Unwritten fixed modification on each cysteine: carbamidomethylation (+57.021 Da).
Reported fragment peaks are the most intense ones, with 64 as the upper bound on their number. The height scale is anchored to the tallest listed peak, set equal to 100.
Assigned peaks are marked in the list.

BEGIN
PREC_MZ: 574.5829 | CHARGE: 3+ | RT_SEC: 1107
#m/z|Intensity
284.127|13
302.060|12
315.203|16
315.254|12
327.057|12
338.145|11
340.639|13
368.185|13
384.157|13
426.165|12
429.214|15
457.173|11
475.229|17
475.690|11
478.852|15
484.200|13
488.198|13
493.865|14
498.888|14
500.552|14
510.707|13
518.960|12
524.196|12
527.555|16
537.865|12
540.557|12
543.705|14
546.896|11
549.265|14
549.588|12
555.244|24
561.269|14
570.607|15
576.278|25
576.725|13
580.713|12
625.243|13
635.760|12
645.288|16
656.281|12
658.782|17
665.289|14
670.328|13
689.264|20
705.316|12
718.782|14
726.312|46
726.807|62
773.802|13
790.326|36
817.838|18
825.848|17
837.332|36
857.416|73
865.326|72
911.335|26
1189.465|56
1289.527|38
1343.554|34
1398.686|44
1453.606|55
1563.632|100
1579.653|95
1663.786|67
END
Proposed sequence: unknown

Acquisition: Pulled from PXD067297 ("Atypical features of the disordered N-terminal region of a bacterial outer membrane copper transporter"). Derived from Caulobacter vibrioides NA1000. The proteins were cleaved with trypsin. Instrument: timsTOF Pro.